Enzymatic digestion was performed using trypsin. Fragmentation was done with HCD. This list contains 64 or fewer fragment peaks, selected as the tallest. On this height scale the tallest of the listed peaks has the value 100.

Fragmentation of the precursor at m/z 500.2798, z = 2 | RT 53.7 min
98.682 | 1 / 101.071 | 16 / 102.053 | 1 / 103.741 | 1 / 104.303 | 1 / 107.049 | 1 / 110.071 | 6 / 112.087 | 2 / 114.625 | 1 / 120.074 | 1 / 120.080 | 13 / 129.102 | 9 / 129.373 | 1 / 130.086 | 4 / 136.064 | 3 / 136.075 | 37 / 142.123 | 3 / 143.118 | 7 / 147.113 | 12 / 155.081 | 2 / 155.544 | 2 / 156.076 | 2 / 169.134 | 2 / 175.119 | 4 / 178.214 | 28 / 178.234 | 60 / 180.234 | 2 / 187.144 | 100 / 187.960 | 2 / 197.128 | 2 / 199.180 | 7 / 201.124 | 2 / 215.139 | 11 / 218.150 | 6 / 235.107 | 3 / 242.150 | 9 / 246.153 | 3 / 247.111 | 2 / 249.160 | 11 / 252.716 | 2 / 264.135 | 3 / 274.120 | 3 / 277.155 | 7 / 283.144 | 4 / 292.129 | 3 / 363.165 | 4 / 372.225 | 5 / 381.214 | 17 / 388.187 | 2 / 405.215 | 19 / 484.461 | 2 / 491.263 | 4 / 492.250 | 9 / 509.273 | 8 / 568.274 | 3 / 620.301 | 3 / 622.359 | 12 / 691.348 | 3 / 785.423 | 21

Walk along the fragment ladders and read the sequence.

From precursor m/z 500.2798 and charge 2+, the neutral mass comes to 998.545 Da.

y series, read from the C-terminus, beginning at water plus a proton (19.018):
y1 147.113: +128.095 = K
y2 218.150: +71.037 = A
y3 381.214: +163.064 = Y
y4 509.273: +128.059 = Q
y5 622.359: +113.086 = L/I
y6 785.423: +163.064 = Y
Remainder from the last y ion to MH+: 214.13 = possibly L/I + T (order not shown)

Partial sequence: [214.13]YLQYAK. Read L as L or I.

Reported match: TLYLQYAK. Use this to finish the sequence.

TL accounts for the 214.13 gap (calc. 214.132).
The whole peptide comes to 998.544 Da, against 998.545 measured.

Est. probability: 99%
Assignments:
m/z 101.071: imm. Q
m/z 129.102: y1-18
m/z 130.086: y1-17
m/z 136.075: imm. Y
m/z 147.113: y1
m/z 187.144: a2
m/z 197.128: b2-18
m/z 201.124: y2-17
m/z 215.139: b2
m/z 218.150: y2
m/z 235.107: internal YA
m/z 242.150: internal LQ
m/z 249.160: internal LY-28
m/z 264.135: internal QY-28
m/z 277.155: internal LY
m/z 292.129: internal QY
m/z 363.165: internal QYA
m/z 381.214: y3
m/z 405.215: internal YLQ
m/z 491.263: y4-18
m/z 492.250: y4-17
m/z 509.273: y4
m/z 568.274: internal YLQY
m/z 622.359: y5
m/z 785.423: y6